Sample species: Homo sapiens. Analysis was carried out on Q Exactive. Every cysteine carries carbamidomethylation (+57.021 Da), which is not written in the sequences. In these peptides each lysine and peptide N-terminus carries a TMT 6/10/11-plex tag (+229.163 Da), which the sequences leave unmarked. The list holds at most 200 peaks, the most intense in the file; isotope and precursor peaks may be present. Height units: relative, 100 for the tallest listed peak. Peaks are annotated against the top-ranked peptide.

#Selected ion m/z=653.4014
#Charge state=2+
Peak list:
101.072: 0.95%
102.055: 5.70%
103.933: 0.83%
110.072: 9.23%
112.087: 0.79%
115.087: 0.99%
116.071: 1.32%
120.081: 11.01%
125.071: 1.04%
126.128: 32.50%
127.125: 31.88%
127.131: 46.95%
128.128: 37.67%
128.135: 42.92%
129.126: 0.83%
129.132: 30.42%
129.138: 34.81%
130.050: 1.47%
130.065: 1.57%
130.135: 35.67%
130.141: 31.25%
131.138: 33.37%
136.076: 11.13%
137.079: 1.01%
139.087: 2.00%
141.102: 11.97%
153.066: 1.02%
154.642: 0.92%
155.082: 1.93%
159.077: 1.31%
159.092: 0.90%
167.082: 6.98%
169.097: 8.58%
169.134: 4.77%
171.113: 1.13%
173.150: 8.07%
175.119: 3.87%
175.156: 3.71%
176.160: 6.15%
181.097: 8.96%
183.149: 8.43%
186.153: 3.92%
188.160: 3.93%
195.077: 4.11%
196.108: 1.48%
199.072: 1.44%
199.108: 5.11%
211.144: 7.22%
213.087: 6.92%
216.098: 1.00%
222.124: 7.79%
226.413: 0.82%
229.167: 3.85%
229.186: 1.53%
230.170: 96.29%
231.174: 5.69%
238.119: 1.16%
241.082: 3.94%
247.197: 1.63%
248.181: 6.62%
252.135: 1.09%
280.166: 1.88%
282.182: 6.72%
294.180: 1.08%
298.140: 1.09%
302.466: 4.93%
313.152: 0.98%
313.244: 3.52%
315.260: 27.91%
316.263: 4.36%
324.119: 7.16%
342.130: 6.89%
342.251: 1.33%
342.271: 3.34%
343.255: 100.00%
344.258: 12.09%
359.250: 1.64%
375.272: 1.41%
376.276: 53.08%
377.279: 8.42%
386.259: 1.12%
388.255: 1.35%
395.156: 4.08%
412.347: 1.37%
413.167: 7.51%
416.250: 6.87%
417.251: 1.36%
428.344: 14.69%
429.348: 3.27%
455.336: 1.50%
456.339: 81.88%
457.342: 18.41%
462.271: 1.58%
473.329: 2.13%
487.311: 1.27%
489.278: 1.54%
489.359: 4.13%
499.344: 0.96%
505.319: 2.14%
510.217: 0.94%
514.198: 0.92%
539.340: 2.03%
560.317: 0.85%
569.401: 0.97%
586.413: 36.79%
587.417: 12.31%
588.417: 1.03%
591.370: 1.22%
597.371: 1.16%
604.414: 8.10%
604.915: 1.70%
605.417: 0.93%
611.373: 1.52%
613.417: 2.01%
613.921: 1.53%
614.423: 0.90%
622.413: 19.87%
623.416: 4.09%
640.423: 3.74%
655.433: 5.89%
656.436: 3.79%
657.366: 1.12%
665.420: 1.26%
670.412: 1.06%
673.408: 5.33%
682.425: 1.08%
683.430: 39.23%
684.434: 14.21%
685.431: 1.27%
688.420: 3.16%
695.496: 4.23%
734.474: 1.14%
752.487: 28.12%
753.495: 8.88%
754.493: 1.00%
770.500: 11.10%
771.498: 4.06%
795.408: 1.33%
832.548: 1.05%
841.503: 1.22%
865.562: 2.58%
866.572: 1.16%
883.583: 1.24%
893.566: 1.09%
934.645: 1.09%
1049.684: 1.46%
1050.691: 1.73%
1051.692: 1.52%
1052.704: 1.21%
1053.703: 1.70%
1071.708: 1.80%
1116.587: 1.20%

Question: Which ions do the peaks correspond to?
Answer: 343.255 b1, 230.170 cleaved tag, 456.339 b2, 376.276 y1, 127.131 reporter, 128.135 reporter, 128.128 reporter, 586.413 y3, 130.135 reporter, 129.138 reporter, 131.138 reporter, 126.128 reporter, 127.125 reporter, 130.141 reporter, 129.132 reporter, 752.487 y5-H3PO4, 315.260 a1, 622.413 b4-H3PO4, 457.342 b2 iso1, 428.344 a2, 587.417 y3 iso1, 344.258 b1 iso1, 753.495 y5-H3PO4 iso1, 183.149 int. LP-CO, 377.279 y1 iso1, 604.414 precursor-H3PO4^2, 211.144 int. LP, 655.433 y4-H3PO4, 231.174 cleaved tag iso1, 316.263 a1 iso1, 489.359 y2, 623.416 b4-H3PO4 iso1, 656.436 y4-H3PO4 iso1, 429.348 a2 iso1, 604.915 precursor-H3PO4^2 iso1, 359.250 y1-NH3, 832.548 b6-H3PO4, 588.417 y3 iso2, 754.493 y5-H3PO4 iso2, 605.417 precursor-H3PO4^2 iso2, 129.126 reporter

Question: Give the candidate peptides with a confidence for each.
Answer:
1. LLPS[+79.9663]PLK (prob. 99%)